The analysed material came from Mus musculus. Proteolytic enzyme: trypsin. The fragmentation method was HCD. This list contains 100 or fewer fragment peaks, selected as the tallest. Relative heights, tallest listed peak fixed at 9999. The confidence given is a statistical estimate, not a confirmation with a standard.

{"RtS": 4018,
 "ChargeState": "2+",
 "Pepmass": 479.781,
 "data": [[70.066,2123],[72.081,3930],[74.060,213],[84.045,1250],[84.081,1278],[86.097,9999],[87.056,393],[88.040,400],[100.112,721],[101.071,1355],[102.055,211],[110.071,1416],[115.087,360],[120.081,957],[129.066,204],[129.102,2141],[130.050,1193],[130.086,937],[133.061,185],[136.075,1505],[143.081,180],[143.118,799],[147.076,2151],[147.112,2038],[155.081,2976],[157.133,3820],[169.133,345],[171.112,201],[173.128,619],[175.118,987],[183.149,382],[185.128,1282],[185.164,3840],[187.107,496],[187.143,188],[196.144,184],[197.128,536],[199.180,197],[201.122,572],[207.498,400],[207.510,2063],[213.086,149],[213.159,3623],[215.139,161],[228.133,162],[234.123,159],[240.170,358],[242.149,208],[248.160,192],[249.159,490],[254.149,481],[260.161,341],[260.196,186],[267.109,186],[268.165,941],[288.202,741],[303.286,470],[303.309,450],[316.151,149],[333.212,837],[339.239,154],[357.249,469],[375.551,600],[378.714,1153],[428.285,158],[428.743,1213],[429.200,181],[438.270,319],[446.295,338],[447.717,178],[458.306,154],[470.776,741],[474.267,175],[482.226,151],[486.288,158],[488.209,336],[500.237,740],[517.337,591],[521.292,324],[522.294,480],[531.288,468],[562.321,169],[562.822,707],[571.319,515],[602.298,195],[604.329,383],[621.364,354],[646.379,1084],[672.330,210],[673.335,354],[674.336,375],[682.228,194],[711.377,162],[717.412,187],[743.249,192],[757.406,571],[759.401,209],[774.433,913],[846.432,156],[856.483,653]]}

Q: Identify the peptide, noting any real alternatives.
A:
  ALQEALSVK (confidence 0.99)

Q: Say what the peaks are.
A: immonium V at 72.08 | immonium E-H2O at 84.05 | immonium K-NH3 at 84.08 | immonium L/I at 86.10 | immonium Q at 101.07 | immonium E at 102.06 | y_1-H2O at 129.10 | y_1-NH3 at 130.09 | y_1 at 147.11 | a_2 at 157.13 | b_2 at 185.13 | y_4-NH3++ at 215.14 | y_3 at 333.21 | y_7-H2O++ at 378.71 | y_4-H2O at 428.29 | y_4 at 446.30 | p-H2O++ at 470.78 | y_5 at 517.34 | y_6 at 646.38 | y_7-NH3 at 757.41 | y_7 at 774.43